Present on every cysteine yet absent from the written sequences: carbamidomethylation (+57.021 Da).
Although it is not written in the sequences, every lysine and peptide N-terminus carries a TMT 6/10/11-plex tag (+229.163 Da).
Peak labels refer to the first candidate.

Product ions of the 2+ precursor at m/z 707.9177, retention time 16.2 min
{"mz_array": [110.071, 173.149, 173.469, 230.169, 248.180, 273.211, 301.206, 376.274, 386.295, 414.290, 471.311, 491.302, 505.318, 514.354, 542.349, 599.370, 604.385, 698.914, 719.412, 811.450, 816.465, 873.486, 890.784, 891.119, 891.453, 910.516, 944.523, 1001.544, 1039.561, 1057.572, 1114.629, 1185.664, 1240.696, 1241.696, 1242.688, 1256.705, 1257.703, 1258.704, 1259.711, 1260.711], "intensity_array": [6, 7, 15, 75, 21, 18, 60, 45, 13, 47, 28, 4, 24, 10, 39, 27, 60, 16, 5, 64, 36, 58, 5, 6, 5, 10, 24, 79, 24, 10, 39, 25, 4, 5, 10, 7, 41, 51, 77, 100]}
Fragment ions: 230.169 [intact tag]; 273.211 [a1]; 301.206 [b1]; 376.274 [y1]; 386.295 [a2]; 414.290 [b2]; 471.311 [b3]; 505.318 [y2]; 514.354 [a4]; 542.349 [b4]; 599.370 [b5]; 604.385 [y3]; 698.914 [precursor-H2O^2]; 719.412 [y4]; 811.450 [b7]; 816.465 [y5]; 873.486 [y6]; 910.516 [b8]; 944.523 [y7]; 1001.544 [y8]; 1039.561 [b9]; 1114.629 [y9]
Candidate sequences: {"AIGAGPDVEK": "almost certain"}
Chemical formula: C57[13C]8H109N13[15N]2O19
Precursor error: -1.7 ppm
Explained intensity: 67%
Bonds covered: 9 of 9
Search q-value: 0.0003
Protein's organism: Chaetomium thermophilum
Order taken from the database: none

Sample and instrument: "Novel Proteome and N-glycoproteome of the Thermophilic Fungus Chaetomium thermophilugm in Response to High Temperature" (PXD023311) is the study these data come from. Source species: Thermochaetoides thermophila. Experimental condition: strain: CGMCC 3.17990; material: mycelium; medium: CCM medium; time: 3 days growth; temperature: 30, 50 and 55 °C mixed in one TMT set; fraction: 12. The proteins were cleaved with trypsin. Peptides were fragmented with HCD and the spectra were recorded on Q Exactive Plus.